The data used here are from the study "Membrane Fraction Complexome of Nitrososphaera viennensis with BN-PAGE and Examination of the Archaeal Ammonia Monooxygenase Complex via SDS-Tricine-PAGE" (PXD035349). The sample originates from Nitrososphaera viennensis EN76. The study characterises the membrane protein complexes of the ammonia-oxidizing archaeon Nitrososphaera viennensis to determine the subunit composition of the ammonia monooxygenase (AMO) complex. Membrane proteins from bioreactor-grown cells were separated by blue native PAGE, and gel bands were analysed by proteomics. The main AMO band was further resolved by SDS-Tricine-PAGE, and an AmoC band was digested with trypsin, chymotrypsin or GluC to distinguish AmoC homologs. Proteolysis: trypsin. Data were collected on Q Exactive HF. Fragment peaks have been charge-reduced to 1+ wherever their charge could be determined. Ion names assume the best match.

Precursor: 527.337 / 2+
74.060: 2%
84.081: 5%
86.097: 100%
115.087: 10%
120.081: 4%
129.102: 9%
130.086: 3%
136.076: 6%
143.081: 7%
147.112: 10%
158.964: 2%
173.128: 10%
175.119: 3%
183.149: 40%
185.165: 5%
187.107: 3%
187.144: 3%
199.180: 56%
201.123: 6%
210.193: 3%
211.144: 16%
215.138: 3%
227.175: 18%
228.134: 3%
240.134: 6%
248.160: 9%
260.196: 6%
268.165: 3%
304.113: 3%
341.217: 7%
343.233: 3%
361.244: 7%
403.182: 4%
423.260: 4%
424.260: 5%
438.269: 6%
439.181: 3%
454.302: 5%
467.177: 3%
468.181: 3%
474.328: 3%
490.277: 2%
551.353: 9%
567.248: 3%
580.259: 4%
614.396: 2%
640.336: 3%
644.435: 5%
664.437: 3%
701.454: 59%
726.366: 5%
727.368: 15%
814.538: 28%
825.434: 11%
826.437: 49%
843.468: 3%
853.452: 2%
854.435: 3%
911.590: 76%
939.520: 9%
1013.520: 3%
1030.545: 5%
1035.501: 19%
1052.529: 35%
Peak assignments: 147.11 (y1), 248.16 (y2), 361.24 (y3), 474.33 (y4), 644.44 (y6), 701.45 (y7), 814.54 (y8), 911.59 (y9), 143.08 (b2), 240.13 (b3), 129.10 (y1-18), 130.09 (y1-17), 343.23 (y3-18), 115.09 (a2), 183.15 (int(PL-28)), 187.14 (int(IT-28)), 199.18 (int(II-28)), 211.14 (int(PL)), 215.14 (int(IT)), 227.18 (int(II)), 228.13 (int(LGG)), 268.17 (int(PLG)), 341.22 (int(LGGI)), 438.27 (int(PLGGI)), 551.35 (int(PLGGII)), 74.06 (imm(T)), 84.08 (imm(K-17)), 86.10 (imm(L/I))
ID: AAPLGGIIITK
Estimated confidence: firm, 99%
Other candidates: -
Mods: none
Share of listed intensity explained: 67%
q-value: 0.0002
Source protein: Signal recognition particle 54 kDa protein (srp54, A0A060HKW9)
Protein positions: 254-264
Protein's organism: Nitrososphaera viennensis
Neutral mass: 1052.659 Da
Residues whose order the peaks leave open: G6-I7